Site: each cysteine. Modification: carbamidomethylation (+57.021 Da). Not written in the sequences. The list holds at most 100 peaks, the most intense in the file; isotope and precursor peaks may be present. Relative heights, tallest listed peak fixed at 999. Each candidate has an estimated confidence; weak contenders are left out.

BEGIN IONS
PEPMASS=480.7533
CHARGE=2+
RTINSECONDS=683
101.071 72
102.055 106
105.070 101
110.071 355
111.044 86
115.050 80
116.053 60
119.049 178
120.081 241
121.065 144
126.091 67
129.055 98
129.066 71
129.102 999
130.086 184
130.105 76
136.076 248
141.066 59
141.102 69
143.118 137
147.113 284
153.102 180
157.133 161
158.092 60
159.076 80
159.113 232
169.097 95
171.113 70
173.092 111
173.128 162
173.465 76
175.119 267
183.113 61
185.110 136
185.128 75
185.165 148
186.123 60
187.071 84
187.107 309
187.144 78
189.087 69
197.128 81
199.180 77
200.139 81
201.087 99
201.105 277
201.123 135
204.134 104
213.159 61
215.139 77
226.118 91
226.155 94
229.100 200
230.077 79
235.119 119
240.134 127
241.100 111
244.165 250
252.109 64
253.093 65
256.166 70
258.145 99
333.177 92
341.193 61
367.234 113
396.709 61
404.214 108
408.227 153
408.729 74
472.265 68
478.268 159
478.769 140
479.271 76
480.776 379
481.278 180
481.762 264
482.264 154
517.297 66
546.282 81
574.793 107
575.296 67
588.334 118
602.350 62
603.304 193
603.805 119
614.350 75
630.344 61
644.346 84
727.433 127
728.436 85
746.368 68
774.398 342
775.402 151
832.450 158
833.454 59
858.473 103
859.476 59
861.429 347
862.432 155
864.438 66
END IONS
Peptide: VSGEALAGEK, high
Modified residues: none; Formula: C40H69N11O16; Precursor error: -0.3 ppm; Matched intensity: 29%; Cleavages seen: 7 of 9; Neutral mass: 959.492 Da; Order not shown by the fragments: G3-E4, G8-E9
Peak annotations: 102.055 = Imm-E; 129.102 = y1-H2O; 130.086 = y1-NH3; 130.105 = y1-H2O iso1; 147.113 = y1; 159.113 = a2; 169.097 = b2-H2O; 187.107 = b2; 226.118 = b3-H2O; 258.145 = y2-H2O; 333.177 = y3; 404.214 = y4; 517.297 = y5; 588.334 = y6; 774.398 = y8; 775.402 = y8 iso1; 861.429 = y9; 862.432 = y9 iso1

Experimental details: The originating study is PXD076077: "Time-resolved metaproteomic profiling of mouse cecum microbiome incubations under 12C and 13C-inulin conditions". For digestion, trypsin was used. The measurements used Orbitrap Fusion as the mass spectrometer and HCD for fragmentation.